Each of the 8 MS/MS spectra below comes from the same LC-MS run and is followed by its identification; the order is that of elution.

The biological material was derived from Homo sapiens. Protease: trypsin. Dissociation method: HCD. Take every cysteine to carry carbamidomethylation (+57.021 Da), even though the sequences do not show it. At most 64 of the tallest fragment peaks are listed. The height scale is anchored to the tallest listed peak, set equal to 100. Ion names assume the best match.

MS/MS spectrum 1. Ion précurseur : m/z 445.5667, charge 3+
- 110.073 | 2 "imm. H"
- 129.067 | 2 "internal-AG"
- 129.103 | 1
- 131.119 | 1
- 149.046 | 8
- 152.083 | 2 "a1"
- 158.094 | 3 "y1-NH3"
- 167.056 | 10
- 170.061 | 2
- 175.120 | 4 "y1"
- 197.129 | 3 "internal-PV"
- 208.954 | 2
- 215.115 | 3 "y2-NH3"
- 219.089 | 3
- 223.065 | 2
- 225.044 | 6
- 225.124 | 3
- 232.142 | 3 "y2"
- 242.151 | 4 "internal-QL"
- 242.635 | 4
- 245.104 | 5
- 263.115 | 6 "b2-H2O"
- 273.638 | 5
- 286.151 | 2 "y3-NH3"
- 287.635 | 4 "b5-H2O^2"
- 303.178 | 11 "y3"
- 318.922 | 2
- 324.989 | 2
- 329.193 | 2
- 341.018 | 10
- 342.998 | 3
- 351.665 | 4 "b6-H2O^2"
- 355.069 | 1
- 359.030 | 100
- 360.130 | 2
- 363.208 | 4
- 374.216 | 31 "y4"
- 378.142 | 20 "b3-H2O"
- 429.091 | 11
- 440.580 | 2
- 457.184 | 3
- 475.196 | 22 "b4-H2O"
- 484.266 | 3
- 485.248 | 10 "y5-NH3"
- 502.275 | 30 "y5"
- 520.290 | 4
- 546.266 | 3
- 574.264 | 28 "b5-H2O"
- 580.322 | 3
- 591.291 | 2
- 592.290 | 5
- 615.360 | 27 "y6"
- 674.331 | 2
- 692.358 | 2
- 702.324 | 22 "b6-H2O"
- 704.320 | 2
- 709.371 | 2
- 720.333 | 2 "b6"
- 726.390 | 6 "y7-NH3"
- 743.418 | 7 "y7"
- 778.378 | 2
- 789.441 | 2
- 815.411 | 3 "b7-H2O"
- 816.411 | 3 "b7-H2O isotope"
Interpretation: (+42.01)-HTDPVQLQAAGR (99%)
Mods: acetylation on the N-terminus; Precursor error: +3.3 ppm; Matched intensity: 54%; Cleavages seen: 7 of 11; Organism: Homo sapiens

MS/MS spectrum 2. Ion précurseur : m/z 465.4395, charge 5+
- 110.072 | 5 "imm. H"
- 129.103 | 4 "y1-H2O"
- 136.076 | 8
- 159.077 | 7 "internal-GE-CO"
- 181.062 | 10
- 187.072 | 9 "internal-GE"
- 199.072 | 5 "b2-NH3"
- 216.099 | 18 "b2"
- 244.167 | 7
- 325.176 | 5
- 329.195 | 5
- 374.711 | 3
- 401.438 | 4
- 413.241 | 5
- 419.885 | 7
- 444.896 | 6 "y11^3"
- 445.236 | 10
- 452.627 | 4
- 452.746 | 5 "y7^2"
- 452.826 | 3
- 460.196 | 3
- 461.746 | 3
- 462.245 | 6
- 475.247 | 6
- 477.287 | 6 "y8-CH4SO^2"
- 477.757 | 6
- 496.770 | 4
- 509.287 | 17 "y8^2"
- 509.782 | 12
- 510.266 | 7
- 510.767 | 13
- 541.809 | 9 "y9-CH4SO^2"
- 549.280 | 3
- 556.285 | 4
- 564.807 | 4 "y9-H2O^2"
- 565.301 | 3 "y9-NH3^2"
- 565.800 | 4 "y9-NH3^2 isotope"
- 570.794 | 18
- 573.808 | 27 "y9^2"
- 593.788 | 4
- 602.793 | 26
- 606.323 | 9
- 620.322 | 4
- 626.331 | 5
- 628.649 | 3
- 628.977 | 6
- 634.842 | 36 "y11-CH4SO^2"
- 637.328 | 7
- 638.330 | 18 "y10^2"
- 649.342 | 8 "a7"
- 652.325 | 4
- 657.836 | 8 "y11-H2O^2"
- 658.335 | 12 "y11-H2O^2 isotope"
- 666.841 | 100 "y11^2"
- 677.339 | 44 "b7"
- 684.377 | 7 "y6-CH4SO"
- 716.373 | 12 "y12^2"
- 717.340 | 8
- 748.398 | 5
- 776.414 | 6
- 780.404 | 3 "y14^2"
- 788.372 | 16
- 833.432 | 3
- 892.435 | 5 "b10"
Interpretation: SQGGPHLSGAVGEEIRPSM(+15.99)NRK (90%)
Mods: oxidation on M19; Precursor error: +4.8 ppm; Matched intensity: 59%; Cleavages seen: 9 of 21; Organism: Homo sapiens

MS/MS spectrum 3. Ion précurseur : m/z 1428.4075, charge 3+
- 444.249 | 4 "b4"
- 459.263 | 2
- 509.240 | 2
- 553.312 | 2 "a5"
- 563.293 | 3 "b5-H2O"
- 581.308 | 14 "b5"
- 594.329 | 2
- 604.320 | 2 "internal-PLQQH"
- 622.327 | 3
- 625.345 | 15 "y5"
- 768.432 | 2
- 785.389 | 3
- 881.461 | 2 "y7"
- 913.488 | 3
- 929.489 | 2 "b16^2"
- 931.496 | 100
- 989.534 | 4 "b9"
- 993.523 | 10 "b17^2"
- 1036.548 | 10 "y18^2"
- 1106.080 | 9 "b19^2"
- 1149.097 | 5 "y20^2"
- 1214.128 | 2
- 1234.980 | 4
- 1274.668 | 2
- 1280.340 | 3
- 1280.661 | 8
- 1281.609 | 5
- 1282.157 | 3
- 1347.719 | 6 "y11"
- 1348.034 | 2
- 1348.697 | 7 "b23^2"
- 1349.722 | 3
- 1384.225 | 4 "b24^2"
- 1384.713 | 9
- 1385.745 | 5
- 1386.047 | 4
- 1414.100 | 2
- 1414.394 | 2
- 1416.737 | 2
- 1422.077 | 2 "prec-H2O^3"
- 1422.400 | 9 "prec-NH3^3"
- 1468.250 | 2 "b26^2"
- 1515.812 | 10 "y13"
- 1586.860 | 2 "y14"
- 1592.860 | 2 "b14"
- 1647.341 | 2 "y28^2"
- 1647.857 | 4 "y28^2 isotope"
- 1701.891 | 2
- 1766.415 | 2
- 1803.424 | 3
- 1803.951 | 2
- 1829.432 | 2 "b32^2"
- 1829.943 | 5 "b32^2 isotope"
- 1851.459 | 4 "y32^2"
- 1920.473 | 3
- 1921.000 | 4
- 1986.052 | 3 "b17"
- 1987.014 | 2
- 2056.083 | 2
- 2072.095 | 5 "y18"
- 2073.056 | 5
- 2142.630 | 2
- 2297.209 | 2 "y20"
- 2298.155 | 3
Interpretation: KLSDHPPTLPLQQHQHQPQPPQYAPAPQQLQQPPQQR at M+1 (90%)
Mods: none; Matched intensity: 43%; Cleavages seen: 12 of 36; Organism: Homo sapiens

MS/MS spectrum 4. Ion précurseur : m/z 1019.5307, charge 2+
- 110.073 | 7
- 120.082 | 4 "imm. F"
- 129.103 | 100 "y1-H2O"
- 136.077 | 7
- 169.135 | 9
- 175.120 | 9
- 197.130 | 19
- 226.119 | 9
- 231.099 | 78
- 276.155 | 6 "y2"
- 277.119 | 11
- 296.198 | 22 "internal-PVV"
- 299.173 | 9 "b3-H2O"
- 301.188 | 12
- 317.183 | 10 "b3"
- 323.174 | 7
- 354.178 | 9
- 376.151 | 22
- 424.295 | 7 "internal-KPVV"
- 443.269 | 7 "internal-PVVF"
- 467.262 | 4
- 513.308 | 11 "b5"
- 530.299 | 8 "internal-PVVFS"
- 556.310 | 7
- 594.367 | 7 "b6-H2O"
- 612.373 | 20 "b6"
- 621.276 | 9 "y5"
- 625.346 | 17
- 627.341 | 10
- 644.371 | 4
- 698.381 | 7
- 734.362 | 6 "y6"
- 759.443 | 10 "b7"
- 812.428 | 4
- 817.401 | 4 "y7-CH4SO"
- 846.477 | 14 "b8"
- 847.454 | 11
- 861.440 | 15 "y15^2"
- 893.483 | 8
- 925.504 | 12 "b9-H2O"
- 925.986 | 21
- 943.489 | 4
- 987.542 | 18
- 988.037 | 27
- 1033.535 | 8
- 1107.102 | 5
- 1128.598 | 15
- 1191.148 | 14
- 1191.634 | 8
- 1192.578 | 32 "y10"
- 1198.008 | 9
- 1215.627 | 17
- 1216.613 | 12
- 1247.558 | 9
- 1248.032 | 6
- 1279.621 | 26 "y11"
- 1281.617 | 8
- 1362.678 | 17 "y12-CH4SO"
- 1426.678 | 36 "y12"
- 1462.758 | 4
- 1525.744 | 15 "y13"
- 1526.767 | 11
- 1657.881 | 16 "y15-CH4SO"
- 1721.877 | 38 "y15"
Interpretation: STKPVVFSPTLM(+15.99)LTDEEK (90%)
Mods: oxidation on M12; Precursor error: +6.3 ppm; Matched intensity: 50%; Cleavages seen: 8 of 17; Organism: Homo sapiens

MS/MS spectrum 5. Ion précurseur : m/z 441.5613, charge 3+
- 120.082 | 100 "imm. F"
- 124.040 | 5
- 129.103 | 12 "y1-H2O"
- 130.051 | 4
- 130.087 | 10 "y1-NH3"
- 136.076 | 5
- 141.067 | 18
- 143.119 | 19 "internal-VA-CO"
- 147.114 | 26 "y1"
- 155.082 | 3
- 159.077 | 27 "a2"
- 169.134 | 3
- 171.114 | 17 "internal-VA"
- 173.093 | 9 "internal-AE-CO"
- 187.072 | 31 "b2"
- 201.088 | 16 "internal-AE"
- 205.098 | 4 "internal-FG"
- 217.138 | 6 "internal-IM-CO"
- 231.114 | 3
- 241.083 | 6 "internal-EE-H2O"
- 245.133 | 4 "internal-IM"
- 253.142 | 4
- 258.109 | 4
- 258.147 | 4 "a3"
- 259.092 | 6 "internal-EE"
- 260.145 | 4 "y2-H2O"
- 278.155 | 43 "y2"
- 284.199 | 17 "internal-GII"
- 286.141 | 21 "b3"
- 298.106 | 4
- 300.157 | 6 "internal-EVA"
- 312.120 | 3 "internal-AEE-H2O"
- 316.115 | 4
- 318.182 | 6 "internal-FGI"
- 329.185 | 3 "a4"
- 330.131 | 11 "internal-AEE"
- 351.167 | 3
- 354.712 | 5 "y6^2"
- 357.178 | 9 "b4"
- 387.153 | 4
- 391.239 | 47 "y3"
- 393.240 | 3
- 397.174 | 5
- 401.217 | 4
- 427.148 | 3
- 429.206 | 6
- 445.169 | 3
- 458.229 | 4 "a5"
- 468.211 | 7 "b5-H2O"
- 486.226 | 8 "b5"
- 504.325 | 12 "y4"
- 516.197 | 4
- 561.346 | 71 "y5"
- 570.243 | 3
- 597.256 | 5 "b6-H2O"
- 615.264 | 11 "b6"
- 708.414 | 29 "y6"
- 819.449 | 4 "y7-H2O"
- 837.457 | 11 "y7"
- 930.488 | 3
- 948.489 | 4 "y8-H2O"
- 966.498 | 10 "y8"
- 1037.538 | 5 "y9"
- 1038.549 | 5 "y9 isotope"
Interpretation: GEVAEEFGIIMK (99%)
Mods: none; Precursor error: +2.5 ppm; Matched intensity: 87%; Cleavages seen: 10 of 11; Organism: Homo sapiens

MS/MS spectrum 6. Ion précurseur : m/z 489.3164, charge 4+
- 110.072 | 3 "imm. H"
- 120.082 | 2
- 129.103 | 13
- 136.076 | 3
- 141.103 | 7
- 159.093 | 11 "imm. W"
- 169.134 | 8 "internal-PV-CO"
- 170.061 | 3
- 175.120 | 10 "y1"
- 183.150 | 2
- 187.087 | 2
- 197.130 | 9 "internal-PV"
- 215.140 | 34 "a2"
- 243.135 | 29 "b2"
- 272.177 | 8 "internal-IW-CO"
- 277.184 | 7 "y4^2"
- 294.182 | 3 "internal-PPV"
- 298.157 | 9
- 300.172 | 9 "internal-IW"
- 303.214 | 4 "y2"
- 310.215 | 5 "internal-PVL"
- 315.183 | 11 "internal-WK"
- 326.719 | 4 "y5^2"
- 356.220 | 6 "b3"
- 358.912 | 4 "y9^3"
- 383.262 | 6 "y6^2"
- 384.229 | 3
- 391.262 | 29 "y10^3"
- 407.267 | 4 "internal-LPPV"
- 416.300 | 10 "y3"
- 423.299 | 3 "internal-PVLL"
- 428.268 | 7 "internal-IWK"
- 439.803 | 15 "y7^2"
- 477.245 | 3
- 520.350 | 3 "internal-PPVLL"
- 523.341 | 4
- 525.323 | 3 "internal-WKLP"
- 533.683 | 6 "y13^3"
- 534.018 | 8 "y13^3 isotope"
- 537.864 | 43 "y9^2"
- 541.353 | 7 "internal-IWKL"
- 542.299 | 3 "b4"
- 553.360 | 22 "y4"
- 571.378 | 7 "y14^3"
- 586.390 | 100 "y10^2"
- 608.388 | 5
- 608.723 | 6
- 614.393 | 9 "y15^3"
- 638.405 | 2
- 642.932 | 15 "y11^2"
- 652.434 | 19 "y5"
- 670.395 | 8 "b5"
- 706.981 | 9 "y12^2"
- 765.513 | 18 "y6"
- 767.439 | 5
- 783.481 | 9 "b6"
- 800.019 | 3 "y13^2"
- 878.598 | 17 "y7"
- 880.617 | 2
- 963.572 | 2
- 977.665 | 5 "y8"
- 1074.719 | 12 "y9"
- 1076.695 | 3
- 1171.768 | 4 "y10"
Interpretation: IEIWKLPPVLLVHLKR (99%)
Mods: none; Precursor error: +3.7 ppm; Matched intensity: 88%; Cleavages seen: 15 of 15; Organism: Homo sapiens

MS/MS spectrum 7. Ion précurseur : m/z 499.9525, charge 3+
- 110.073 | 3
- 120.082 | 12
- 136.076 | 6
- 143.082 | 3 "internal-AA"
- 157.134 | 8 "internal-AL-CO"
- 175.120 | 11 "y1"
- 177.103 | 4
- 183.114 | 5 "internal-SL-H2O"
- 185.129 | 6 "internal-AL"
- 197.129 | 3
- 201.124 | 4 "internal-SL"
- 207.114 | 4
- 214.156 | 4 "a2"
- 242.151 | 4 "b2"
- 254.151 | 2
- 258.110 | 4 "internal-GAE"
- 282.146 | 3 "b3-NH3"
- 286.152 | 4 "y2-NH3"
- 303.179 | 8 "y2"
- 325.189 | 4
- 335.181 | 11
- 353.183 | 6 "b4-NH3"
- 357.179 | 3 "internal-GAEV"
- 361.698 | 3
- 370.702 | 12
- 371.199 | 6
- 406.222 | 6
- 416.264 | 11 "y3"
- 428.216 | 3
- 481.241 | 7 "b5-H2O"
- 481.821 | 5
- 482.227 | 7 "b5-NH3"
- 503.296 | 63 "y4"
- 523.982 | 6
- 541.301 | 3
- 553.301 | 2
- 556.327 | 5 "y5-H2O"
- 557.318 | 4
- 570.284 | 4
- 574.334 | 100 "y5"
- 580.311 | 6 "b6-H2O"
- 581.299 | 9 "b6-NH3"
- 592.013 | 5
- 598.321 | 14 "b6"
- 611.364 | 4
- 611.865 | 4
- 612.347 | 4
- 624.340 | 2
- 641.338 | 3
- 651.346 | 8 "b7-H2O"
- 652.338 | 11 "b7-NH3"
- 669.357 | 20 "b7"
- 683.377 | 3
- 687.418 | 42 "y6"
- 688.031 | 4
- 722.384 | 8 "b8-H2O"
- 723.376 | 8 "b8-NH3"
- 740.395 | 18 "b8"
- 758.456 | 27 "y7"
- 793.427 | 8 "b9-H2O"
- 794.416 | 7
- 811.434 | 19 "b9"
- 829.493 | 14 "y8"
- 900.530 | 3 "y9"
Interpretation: QLGAEVAAALASLQR (99%)
Mods: none; Precursor error: +3.1 ppm; Matched intensity: 78%; Cleavages seen: 10 of 14; Organism: Homo sapiens

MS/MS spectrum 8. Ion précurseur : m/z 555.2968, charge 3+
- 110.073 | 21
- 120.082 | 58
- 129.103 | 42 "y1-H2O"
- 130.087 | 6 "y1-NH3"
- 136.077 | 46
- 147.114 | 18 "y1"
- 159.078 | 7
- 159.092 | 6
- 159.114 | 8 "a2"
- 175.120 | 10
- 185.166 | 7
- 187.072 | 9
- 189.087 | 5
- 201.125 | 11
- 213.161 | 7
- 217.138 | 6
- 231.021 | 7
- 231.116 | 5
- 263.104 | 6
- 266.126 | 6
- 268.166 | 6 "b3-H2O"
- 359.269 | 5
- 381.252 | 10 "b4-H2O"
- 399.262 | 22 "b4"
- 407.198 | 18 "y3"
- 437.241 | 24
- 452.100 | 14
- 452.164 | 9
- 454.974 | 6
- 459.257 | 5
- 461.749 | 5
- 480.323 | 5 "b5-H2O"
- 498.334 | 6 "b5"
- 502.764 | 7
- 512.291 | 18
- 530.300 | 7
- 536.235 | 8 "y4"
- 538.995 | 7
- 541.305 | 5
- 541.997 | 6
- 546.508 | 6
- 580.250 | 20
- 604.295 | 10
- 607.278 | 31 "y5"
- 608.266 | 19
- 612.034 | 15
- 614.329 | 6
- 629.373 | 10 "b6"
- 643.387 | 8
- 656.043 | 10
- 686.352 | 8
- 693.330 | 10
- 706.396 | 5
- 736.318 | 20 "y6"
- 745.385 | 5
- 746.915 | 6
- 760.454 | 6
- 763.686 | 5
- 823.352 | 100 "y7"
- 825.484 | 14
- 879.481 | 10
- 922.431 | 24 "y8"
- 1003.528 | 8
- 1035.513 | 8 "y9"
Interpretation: VSVIVMLVSEAEMEK (99%)
Mods: none; Precursor error: +6.8 ppm; Matched intensity: 40%; Cleavages seen: 10 of 14; Organism: Homo sapiens